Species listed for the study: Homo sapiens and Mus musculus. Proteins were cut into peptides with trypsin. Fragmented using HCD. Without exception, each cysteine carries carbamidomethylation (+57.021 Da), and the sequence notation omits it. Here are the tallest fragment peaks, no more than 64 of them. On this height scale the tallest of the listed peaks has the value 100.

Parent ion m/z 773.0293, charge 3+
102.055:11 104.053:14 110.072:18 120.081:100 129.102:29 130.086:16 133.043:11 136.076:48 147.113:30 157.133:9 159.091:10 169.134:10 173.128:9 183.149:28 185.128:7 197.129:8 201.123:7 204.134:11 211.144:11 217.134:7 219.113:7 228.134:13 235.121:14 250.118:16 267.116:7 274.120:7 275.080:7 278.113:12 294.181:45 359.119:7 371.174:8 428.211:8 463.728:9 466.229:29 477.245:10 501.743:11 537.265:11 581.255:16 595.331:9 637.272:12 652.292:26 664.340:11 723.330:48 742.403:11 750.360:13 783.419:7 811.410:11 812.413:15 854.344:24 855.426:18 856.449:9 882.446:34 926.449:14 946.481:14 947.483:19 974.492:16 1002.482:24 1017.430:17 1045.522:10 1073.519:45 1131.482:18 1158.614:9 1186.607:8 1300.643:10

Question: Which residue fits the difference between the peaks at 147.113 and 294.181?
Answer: The spacing of 147.068 matches phenylalanine (F), whose residue mass is 147.068.

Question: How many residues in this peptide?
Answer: 20 residues in total.

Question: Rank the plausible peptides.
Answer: FPNRLNMEAINYMAADGDFK
Confidence in the match: near certain, 99%
Other possibilities: none

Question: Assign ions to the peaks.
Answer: {"102.055": "immonium E", "104.053": "immonium M", "120.081": "immonium F", "129.102": "y1-H2O", "130.086": "y1-NH3", "136.076": "immonium Y", "147.113": "y1", "157.133": "AI-CO internal", "185.128": "AI internal", "217.134": "a2", "228.134": "LN internal", "250.118": "NY-CO internal", "274.120": "MAA internal", "278.113": "NY internal", "294.181": "y2", "359.119": "ADGD internal", "428.211": "EAIN internal", "466.229": "y4", "501.743": "b8^2", "537.265": "b9^2", "581.255": "y5", "595.331": "PNRLN internal", "652.292": "y6", "723.330": "y7", "742.403": "b6", "855.426": "b7-H2O", "974.492": "a8", "1002.482": "b8", "1017.430": "y9", "1045.522": "a9", "1073.519": "b9", "1131.482": "y10", "1158.614": "a10", "1186.607": "b10", "1300.643": "b11"}

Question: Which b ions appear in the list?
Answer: b6, b8, b9, b10 and b11.